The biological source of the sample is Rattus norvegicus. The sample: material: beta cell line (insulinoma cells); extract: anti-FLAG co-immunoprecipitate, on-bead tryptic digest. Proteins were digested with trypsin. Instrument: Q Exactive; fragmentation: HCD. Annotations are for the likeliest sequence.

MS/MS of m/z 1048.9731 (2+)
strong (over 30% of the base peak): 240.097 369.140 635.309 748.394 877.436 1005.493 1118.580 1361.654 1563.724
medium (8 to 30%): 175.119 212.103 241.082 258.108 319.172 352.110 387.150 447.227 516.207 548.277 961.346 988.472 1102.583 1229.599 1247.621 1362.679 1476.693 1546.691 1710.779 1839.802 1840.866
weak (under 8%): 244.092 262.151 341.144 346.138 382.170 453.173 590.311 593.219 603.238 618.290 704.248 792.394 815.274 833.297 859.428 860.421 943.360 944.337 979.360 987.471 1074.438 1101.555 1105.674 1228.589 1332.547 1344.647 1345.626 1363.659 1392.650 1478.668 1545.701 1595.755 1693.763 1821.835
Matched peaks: 175.12 y1 +R | 262.15 y2 +S | 319.17 y3 +G | 447.23 y4 +Q | 548.28 y5 +T | 635.31 y6 +S | 748.39 y7 +L | 877.44 y8 +E | 1005.49 y9 +Q | 1118.58 y10 +L | 1247.62 y11 +E | 1361.65 y12 +N | 1476.69 y13 +D | 1563.72 y14 +S | 1710.78 y15 +F | 258.11 b2 +EQ | 387.15 b3 +E | 979.36 b8 | 859.43 y8-H2O | 988.47 y9-NH3 | 1101.56 y10-NH3 | 1229.60 y11-H2O | 1344.65 y12-NH3 | 1545.70 y14-H2O | 1546.69 y14-NH3 | 1693.76 y15-NH3 | 1821.84 y16-H2O | 240.10 b2-H2O | 241.08 b2-NH3 | 369.14 b3-H2O | 516.21 b4-H2O | 603.24 b5-H2O | 833.30 b7-NH3 | 961.35 b8-H2O | 1074.44 b9-H2O | 244.09 int. NE
Best match: EQEFSDNELQELSTQGSR (prob. 0.99)
Modified residues: none
Molecular formula: C85H133N25O37
Mass error: +1.1 ppm
Matched intensity: 84%
Bond coverage: 16 of 17
Source protein: Clusterin (Clu, P05371)
Position in protein: 22-39
Species: Rattus norvegicus
Measured neutral mass: 2095.932 Da
Order taken from the database: E1-Q2